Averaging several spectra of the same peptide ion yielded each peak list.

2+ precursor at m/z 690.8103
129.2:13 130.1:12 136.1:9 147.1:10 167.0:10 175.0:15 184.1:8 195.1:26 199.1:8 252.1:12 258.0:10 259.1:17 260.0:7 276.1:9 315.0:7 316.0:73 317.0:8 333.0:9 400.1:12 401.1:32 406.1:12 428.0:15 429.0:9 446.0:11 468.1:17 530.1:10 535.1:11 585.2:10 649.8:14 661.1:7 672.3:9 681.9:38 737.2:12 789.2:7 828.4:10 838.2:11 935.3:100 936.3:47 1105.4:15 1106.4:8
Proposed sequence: QM[Oxidation]GLPTSDEMQK (confidence 99%)
PTMs: oxidation on M2
Calculated monoisotopic mass: 1379.6061 Da
Explained intensity: 62%
Bonds covered: 8 of 11
Fragment ions:
129.2 13 ?
130.1 12 ?
136.1 9 ?
147.1 10 y1
167.0 10 ?
175.0 15 ?
184.1 8 ?
195.1 26 ?
199.1 8 ?
252.1 12 ?
258.0 10 b2-H2O or y2-NH3
259.1 17 b2-NH3
260.0 7 ?
276.1 9 b2
315.0 7 b3-H2O
316.0 73 b3-NH3
317.0 8 ?
333.0 9 b3
400.1 12 ?
401.1 32 ?
406.1 12 y3
428.0 15 b4-H2O
429.0 9 ?
446.0 11 b4
468.1 17 y8^2+
530.1 10 ?
535.1 11 y4
585.2 10 ?
649.8 14 ?
661.1 7 ?
672.3 9 ?
681.9 38 precursor-H2O^2+
737.2 12 y6
789.2 7 ?
828.4 10 ?
838.2 11 y7
935.3 100 y8
936.3 47 y8 isotope
1105.4 15 y10
1106.4 8 ?

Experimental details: Origin (species): Zea mays. Fragmented by HCD. Fragment masses are of low resolution, good to about 0.5 m/z.